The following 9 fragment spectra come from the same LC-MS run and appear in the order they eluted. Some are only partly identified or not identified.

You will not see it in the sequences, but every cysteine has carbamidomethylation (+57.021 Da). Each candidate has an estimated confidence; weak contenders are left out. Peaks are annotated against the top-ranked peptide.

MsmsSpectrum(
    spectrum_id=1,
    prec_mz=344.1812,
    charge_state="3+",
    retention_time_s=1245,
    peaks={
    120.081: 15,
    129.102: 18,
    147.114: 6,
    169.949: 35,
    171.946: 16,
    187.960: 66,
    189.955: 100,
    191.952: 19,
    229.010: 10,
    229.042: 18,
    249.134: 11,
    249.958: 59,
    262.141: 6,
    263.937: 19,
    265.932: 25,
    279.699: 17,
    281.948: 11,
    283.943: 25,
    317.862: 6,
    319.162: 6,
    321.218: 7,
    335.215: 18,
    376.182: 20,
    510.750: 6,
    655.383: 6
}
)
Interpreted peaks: 147.114 = y1; 262.141 = y2; 319.162 = y3; 376.182 = y4; 129.102 = y1-H2O; 249.134 = b2-NH3; 120.081 = F immonium
Interpretation: KHFELGGDK
Certainty: 0.90

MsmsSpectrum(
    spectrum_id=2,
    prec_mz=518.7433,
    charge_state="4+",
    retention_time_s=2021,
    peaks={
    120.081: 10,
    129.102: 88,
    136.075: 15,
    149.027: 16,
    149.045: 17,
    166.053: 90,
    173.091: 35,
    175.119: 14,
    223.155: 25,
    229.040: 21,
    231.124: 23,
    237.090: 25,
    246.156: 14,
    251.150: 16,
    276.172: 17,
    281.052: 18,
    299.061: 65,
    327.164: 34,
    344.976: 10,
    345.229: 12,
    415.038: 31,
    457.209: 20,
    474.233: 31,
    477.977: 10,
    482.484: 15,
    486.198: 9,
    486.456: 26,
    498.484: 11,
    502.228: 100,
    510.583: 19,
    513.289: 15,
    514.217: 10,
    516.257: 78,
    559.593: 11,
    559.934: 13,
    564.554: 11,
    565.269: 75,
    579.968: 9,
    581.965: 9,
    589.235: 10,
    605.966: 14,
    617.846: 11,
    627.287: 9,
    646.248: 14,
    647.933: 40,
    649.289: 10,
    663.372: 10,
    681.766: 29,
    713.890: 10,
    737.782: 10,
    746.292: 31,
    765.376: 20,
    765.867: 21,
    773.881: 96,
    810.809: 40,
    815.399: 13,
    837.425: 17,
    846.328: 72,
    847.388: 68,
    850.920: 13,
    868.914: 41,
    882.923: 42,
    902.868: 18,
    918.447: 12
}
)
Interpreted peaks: 166.053 = y1; 237.090 = y2; 773.881 = b13++; 516.257 = b13+++; 565.269 = b14+++; 882.923 = b15++; 918.447 = b16++; 173.091 = y2-CH4SO; 765.376 = b13-NH3++; 136.075 = Y immonium
Interpretation: KARLAEQAERYDDM[Oxidation]AAAM[Oxidation]
Certainty: 0.90

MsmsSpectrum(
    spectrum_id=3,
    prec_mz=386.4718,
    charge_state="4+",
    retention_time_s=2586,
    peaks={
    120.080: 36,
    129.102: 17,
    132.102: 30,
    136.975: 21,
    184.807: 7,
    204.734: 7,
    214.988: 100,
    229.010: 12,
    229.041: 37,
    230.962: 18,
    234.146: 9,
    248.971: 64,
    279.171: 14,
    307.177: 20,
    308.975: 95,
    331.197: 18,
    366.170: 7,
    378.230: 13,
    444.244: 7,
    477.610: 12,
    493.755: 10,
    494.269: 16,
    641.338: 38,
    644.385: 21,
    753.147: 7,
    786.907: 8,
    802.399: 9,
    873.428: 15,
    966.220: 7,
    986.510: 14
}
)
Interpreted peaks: 234.146 = y2; 331.197 = y3; 802.399 = b6; 986.510 = b8; 493.755 = b8++; 129.102 = y1-H2O
Interpretation: KRVCEEIAIIPSK
Certainty: 0.90

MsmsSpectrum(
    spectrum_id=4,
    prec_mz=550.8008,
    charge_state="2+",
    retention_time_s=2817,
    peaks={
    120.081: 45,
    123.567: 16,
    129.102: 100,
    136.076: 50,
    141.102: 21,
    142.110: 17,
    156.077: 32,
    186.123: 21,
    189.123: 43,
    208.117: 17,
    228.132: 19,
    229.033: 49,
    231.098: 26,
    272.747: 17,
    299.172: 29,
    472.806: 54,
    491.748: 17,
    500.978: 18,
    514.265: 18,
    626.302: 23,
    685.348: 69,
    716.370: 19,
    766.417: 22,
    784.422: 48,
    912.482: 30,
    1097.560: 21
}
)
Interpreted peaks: 189.123 = y2; 186.123 = b2; 685.348 = b6; 784.422 = b7; 912.482 = b8; 299.172 = y3-H2O; 766.417 = b7-H2O
Interpretation: GKEQELVQAV
Certainty: 0.90

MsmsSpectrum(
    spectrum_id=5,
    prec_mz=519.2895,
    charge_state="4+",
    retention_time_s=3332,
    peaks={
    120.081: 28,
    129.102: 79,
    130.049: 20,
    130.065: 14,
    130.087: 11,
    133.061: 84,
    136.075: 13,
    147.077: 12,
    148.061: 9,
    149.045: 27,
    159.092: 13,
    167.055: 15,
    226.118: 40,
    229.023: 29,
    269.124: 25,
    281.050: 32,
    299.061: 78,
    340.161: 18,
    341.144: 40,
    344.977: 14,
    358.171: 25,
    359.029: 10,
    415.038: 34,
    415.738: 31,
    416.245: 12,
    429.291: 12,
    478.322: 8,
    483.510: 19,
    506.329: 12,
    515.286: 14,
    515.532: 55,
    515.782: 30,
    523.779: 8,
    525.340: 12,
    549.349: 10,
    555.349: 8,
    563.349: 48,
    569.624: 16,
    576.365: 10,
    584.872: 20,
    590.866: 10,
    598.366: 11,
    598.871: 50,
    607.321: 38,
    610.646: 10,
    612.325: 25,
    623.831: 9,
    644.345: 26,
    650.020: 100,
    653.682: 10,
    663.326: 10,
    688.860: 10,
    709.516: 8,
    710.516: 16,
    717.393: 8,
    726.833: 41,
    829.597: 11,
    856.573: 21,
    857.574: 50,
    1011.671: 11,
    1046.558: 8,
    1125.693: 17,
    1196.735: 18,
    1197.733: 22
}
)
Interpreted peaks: 717.393 = y6; 415.738 = y7++; 1046.558 = y9; 523.779 = y9++; 623.831 = y11++; 129.102 = y1-H2O; 130.087 = y1-NH3
Interpretation: KEIKTVESITDIRADIDK
Certainty: 0.60

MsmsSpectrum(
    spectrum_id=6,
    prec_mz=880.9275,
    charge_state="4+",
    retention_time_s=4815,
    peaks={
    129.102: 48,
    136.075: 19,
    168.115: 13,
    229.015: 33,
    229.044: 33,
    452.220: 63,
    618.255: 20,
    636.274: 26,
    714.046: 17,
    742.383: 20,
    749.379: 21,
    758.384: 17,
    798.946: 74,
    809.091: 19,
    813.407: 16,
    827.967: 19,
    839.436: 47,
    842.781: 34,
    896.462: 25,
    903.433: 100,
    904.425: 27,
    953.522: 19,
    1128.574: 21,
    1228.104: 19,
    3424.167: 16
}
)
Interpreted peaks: 636.274 = y5; 903.433 = y8; 452.220 = y8++; 618.255 = b5; 896.462 = b15++; 1228.104 = b22++; 742.383 = y7-CH4SO; 839.436 = y8-CH4SO; 136.075 = Y immonium
Interpretation: KCDVDIRKDLYANTVLSGGTTM[Oxidation]YPGIADRM[Oxidation]Q
Certainty: 0.60

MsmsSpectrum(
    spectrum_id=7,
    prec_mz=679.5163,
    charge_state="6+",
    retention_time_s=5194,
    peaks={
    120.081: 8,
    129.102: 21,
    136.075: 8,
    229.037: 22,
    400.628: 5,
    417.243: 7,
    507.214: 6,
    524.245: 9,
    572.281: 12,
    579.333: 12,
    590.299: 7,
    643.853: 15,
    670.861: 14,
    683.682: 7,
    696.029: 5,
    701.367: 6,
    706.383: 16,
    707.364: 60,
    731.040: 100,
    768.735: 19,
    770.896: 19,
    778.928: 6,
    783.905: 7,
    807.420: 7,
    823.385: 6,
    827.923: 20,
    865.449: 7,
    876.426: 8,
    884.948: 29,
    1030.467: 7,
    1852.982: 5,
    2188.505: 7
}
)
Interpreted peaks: 417.243 = y3; 579.333 = y10++; 643.853 = y11++; 701.367 = y12++; 865.449 = y15++; 683.682 = y17+++; 707.364 = y18+++; 731.040 = y19+++; 768.735 = y20+++; 670.861 = b11++; 706.383 = b12++; 770.896 = b13++; 827.923 = b14++; 884.948 = b15++; 590.299 = b15+++; 876.426 = b15-NH3++; 136.075 = Y immonium
Interpretation: KLQDETNLRLEAENNLAAYRQEADEATLARLDLER
Certainty: 0.90

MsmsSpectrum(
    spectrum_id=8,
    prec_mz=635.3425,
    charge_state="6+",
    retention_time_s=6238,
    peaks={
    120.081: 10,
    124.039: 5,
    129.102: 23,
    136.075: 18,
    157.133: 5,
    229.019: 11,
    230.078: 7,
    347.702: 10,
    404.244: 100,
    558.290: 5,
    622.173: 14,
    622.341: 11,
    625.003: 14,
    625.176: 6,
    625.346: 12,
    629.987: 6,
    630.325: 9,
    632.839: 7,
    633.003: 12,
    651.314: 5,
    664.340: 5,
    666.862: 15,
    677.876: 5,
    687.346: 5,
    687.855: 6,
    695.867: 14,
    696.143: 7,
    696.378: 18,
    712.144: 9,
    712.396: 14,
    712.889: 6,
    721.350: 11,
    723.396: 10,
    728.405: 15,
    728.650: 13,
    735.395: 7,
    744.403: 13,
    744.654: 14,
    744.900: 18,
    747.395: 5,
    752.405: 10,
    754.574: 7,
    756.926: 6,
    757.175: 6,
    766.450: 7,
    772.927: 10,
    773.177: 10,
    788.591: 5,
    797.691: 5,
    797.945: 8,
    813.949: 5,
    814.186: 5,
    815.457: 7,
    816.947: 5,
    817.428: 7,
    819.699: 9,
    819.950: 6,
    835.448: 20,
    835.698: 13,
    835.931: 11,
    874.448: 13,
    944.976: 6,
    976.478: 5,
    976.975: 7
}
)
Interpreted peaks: 695.867 = y12++; 752.405 = y13++; 816.947 = y14++; 874.448 = y15++; 976.478 = y17++; 651.314 = y17+++; 666.862 = b11++; 723.396 = b12++; 815.457 = b14++; 835.448 = b22+++; 687.346 = y12-NH3++; 744.403 = b6-NH3; 136.075 = Y immonium; 976.975 = y17++ M+1
Interpretation: KILQDYKSLQDIIAILGM[Oxidation]DELSEEDKLTVSRAR
Certainty: 0.90

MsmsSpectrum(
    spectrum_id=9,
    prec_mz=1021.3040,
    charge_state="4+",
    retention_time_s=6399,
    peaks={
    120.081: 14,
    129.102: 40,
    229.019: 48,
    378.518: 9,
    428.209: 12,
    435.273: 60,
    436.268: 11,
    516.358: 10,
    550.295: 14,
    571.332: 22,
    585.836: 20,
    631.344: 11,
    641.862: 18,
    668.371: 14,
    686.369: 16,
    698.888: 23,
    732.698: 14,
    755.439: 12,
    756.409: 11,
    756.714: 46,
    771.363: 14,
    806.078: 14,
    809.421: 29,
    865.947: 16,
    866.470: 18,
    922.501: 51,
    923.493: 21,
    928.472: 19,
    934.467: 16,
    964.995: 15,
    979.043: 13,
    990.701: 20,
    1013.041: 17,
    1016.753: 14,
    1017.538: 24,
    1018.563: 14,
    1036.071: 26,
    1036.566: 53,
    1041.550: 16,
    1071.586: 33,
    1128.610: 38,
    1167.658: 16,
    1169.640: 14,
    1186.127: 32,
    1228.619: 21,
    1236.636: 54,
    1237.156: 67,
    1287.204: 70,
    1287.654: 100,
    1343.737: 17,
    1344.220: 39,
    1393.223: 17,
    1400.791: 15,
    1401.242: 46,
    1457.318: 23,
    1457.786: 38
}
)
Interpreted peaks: 435.273 = y3; 550.295 = y4; 631.344 = y11++; 809.421 = y14++; 865.947 = y15++; 922.501 = y16++; 979.043 = y17++; 1036.071 = y18++; 1071.586 = y19++; 1128.610 = y20++; 1186.127 = y21++; 1236.636 = y22++; 1343.737 = y24++; 686.369 = b6; 1169.640 = b10; 641.862 = b11++; 698.888 = b12++; 755.439 = b13++; 571.332 = b15+++; 668.371 = b6-H2O; 1167.658 = b21-H2O++; 120.081 = F immonium; 1036.566 = y18++ M+1
Interpretation: KTIDDLKNQILNLTTDNANILLQIDNARLAADDFRL
Certainty: 0.90

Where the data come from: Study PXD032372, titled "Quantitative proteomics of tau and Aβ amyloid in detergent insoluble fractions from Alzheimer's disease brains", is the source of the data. Taxon: Homo sapiens. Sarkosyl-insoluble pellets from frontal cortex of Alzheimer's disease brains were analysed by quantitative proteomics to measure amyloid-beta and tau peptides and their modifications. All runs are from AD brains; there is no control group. Experimental condition: material: frontal cortex; clinical group: Alzheimer's disease. The sample was digested using Lys-N. Mass spectrometer: Orbitrap Eclipse. Fragmentation method: HCD.